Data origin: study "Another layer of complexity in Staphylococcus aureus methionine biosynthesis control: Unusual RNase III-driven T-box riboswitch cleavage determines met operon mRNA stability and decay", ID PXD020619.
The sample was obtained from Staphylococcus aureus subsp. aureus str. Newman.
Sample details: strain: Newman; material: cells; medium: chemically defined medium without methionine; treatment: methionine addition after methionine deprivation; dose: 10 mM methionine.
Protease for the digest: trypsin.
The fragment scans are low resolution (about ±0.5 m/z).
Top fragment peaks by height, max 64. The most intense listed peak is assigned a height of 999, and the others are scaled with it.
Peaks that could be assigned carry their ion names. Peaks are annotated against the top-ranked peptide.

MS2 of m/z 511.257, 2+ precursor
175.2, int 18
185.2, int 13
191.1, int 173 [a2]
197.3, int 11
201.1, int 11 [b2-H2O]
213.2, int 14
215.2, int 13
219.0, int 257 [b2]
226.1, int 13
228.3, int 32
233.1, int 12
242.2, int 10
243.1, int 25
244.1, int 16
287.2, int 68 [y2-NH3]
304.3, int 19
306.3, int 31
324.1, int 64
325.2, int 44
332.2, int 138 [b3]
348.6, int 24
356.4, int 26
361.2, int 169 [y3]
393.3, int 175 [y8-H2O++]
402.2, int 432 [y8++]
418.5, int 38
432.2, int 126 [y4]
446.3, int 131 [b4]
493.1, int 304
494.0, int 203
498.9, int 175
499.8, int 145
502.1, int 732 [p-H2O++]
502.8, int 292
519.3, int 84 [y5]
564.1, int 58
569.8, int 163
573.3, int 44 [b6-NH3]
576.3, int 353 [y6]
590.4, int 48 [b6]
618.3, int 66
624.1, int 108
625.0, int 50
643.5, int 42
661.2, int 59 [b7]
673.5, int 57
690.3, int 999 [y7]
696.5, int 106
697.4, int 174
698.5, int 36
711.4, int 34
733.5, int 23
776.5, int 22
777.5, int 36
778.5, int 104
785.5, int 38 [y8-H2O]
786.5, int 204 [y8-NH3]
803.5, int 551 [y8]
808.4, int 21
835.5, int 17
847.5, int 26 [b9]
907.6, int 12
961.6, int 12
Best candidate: AFINGSAGER
Est. probability: 99%
Molecular formula: C43H68N14O15; Calculated monoisotopic mass: 1020.4989 Da; Cleavages seen: 7 of 9; Source protein: Glutamate synthase, large subunit (gltB, A0A0H3KEH4); Position in protein: 1330-1339; Species: Staphylococcus aureus; Measured neutral mass: 1020.499 Da; Order taken from the database: A1-F2, G8-E9